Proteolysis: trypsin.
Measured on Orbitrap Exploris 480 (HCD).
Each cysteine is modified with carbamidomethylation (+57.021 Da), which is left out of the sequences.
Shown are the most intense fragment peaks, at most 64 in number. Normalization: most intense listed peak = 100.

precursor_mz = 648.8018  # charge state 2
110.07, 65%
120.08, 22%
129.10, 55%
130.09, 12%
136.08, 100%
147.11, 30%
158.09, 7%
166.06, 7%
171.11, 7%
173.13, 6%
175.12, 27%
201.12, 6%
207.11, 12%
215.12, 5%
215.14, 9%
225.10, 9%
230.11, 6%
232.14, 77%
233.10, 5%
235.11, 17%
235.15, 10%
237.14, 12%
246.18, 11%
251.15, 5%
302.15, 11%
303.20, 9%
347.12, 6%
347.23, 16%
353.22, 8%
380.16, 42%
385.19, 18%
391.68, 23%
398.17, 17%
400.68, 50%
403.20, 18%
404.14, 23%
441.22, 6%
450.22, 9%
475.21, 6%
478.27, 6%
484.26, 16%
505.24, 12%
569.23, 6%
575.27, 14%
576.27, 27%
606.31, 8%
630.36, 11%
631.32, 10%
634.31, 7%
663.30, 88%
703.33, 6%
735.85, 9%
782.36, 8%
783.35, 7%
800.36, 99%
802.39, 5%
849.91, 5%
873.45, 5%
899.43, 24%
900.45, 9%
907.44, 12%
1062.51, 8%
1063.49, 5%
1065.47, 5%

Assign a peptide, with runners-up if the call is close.
FSYVHSAASDGR [99%]

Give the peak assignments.
175.12 = y1; 232.14 = y2; 505.24 = y5; 576.27 = y6; 663.30 = y7; 800.36 = y8; 400.68 = y8^2+; 899.43 = y9; 450.22 = y9^2+; 1062.51 = y10; 575.27 = y11^2+; 235.11 = b2; 398.17 = b3; 634.31 = b5; 1065.47 = b10; 158.09 = y1-17; 215.12 = y2-17; 782.36 = y8-18; 391.68 = y8-18^2+; 441.22 = y9-18^2+; 380.16 = b3-18; 703.33 = b6-18; 207.11 = a2; 606.31 = a5; 225.10 = internal HS; 230.11 = internal SAA; 237.14 = internal VH; 110.07 = immonium H; 120.08 = immonium F; 136.08 = immonium Y

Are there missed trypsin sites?
None present.